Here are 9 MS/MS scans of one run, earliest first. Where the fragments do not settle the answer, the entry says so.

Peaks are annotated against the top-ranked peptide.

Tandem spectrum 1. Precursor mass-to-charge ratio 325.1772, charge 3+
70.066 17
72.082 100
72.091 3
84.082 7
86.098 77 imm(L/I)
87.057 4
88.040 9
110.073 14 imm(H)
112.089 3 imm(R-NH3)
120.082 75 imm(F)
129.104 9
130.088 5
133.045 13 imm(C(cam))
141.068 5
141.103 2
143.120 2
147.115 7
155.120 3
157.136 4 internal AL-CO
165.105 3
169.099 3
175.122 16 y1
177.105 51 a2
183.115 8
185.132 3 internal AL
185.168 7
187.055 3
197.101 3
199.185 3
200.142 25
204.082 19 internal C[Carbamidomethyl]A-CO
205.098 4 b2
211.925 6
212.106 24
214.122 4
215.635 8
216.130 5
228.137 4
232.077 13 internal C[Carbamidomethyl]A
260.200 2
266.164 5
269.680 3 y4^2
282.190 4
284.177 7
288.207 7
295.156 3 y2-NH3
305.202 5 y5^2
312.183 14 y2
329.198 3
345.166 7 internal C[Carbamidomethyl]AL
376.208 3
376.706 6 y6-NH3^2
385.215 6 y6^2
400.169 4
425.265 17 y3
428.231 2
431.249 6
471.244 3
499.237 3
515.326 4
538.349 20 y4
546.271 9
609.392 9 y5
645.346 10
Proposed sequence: GFC[Carbamidomethyl]ALIHR (prob. 99%)
Mods: carbamidomethylation on C3
Chemical formula: C43H68N14O10S
Matched intensity: 52%
Bonds covered: 6 of 7
Source protein: Alpha-actinin-1 (ACTN1, P12814)
Species: Homo sapiens
Measured neutral mass: 972.510 Da
Order not shown by the fragments: G1-F2

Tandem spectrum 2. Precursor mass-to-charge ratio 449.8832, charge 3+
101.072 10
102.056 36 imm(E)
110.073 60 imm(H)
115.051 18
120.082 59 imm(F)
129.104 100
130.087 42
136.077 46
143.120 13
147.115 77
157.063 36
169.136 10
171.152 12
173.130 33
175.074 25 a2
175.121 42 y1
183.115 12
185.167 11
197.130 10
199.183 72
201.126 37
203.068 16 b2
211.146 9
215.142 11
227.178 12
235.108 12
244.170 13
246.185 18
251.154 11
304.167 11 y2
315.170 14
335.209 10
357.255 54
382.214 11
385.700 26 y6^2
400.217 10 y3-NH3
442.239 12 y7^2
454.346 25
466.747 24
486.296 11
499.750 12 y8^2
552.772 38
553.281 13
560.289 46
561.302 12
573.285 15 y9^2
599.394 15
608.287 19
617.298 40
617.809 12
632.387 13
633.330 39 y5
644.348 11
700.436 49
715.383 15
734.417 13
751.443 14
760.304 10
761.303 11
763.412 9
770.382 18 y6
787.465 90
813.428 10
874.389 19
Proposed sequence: SDFDLHSELER (prob. 99%)
Mods: none
Chemical formula: C57H86N16O22
Matched intensity: 24%
Bonds covered: 7 of 10
Source protein: Protein virilizer homolog (VIRMA, Q69YN4)
Species: Homo sapiens
Measured neutral mass: 1346.628 Da
Order not shown by the fragments: S1-D2, S7-L9

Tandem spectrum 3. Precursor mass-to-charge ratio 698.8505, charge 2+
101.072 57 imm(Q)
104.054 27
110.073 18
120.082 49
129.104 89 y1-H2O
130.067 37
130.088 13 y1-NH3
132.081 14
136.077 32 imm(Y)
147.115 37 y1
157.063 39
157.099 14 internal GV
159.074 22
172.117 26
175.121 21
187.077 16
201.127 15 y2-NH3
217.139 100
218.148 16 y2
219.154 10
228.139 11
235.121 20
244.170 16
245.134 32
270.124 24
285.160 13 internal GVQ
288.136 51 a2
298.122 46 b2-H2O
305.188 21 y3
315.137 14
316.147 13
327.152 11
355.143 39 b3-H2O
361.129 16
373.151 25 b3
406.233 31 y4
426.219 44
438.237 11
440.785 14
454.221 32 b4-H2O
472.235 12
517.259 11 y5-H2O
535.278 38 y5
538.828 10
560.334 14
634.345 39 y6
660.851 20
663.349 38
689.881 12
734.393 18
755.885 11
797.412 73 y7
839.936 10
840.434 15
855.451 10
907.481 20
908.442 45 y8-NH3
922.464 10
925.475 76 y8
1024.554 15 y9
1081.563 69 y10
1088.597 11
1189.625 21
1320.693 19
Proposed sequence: EWGVQYVETSAK (prob. 99%)
Mods: none
Chemical formula: C63H93N15O21
Matched intensity: 51%
Bonds covered: 10 of 11
Source protein: Ras-related protein Ral-B (RALB, P11234)
Species: Homo sapiens
Measured neutral mass: 1395.686 Da
Order not shown by the fragments: E1-W2

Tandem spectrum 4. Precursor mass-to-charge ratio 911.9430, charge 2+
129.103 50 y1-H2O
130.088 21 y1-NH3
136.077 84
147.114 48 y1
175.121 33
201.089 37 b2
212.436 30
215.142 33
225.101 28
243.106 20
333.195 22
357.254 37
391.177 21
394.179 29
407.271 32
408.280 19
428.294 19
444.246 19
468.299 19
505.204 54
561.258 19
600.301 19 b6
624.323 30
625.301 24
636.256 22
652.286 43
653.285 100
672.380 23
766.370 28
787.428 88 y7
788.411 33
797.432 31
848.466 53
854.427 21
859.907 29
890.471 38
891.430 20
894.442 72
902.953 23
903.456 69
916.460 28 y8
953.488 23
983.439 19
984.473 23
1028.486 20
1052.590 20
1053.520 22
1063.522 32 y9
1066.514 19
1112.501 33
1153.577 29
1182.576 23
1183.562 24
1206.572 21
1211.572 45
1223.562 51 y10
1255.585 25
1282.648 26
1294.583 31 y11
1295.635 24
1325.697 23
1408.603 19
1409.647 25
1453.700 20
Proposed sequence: AEITNAC[Carbamidomethyl]FEPANQMVK (prob. 90%)
Mods: carbamidomethylation on C7
Chemical formula: C77H123N21O26S2
Matched intensity: 20%
Bonds covered: 7 of 15
Measured neutral mass: 1821.871 Da
Order not shown by the fragments: A1-E2, I3-N5, P10-V15

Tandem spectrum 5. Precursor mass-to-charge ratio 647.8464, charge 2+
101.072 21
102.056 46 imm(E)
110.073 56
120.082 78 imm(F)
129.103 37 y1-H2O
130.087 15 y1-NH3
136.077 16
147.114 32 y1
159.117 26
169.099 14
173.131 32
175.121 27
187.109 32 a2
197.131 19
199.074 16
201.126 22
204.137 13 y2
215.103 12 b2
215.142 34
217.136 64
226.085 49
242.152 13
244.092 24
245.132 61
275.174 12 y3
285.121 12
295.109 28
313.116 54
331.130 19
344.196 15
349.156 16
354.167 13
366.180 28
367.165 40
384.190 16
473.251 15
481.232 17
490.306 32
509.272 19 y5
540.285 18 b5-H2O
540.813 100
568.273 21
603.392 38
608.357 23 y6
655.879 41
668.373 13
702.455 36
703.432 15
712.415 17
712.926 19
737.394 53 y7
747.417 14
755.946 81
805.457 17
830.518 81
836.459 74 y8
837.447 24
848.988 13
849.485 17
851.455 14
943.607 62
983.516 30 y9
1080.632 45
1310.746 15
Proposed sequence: VDPFVEVSFAGK (prob. 99%)
Mods: none
Chemical formula: C61H91N13O18
Matched intensity: 25%
Bonds covered: 9 of 11
Measured neutral mass: 1293.678 Da
Order not shown by the fragments: V1-D2, S8-F9

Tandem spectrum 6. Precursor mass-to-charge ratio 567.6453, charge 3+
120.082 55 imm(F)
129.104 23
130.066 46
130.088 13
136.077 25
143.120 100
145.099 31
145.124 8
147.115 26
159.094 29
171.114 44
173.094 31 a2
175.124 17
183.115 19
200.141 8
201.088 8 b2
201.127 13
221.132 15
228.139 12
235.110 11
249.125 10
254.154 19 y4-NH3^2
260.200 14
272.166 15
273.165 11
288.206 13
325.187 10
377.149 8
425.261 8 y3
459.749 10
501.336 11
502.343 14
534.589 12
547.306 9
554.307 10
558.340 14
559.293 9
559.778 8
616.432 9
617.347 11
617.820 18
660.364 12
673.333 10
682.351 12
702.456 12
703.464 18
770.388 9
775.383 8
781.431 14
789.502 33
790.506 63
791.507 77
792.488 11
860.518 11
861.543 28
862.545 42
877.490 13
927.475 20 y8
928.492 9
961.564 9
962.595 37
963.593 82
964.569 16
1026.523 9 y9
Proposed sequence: EALITFVSDNSVLHR (prob. 25%)
Measured neutral mass: 1699.914 Da

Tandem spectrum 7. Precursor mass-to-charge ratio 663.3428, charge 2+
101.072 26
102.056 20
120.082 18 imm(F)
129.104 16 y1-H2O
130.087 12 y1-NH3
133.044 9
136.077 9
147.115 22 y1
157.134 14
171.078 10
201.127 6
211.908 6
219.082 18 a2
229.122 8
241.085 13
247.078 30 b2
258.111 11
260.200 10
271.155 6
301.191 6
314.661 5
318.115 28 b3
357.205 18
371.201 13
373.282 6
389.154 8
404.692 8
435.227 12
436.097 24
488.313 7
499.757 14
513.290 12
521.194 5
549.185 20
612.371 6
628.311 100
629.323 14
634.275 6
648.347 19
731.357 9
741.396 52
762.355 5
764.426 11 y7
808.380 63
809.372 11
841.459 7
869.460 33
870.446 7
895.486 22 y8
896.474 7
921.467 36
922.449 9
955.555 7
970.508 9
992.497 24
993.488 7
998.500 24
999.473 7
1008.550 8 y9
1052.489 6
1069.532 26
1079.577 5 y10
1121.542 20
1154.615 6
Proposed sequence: DMAIMAVNSFVK (prob. 80%)
Measured neutral mass: 1324.671 Da

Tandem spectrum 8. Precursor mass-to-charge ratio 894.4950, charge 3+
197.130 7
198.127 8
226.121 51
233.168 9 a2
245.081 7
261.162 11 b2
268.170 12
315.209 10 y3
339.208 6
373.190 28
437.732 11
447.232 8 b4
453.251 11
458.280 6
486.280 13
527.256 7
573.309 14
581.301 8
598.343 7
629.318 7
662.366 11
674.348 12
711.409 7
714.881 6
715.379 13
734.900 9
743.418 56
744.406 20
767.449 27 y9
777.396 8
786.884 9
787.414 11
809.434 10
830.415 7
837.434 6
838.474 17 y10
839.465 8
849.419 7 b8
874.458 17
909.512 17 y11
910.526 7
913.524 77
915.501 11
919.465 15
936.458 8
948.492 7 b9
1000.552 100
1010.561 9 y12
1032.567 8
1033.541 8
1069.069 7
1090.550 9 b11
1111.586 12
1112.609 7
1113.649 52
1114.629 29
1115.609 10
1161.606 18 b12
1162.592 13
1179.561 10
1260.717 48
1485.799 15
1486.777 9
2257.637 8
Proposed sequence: FLADPSAFVAAAPVAAATTAAPAAAAAPAK (prob. 90%)
Mods: none
Chemical formula: C123H193N31O36
Matched intensity: 15%
Bonds covered: 11 of 29
Source protein: Large ribosomal subunit protein uL10 (RPLP0, P05388)
Species: Homo sapiens
Measured neutral mass: 2680.463 Da
Order not shown by the fragments: F1-L2, A3-D4, P5-F8, P13-T18, P22-A27, P28-K30

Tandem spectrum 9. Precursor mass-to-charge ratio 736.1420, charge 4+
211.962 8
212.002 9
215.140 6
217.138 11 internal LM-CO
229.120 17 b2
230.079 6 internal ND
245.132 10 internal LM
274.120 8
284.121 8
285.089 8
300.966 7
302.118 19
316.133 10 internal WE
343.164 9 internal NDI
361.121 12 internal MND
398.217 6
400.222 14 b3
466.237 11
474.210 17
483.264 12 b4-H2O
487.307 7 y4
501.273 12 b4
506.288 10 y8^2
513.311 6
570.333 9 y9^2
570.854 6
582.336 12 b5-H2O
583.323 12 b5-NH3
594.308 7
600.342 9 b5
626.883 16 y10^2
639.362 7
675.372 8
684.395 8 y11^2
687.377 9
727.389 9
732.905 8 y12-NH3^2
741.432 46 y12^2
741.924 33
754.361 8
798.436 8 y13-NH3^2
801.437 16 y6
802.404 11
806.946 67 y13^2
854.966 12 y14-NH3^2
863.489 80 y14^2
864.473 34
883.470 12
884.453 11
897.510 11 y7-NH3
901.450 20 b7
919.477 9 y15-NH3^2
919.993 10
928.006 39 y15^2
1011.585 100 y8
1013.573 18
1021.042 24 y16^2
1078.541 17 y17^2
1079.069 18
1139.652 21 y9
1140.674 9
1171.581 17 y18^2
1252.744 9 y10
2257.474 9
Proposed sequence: VEK[Carbamyl]TVWDWELMNDIKPIWQRPSK (prob. 85%)
Mods: carbamylation on K3
Chemical formula: C135H205N35O37S
Matched intensity: 68%
Bonds covered: 16 of 22
Source protein: Endoplasmin (HSP90B1, P14625)
Species: Homo sapiens
Measured neutral mass: 2940.539 Da
Order not shown by the fragments: V1-E2, P16-I17, W18-Q19, R20-K23

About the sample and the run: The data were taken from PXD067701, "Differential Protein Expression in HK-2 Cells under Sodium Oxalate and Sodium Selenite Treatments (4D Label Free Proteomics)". The specimen is from Homo sapiens. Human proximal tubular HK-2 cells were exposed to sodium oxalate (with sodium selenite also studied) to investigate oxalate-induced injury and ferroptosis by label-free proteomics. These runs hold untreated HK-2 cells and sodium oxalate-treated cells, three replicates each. The proteins were cleaved with trypsin. Instrument = Q Exactive; fragmentation = HCD.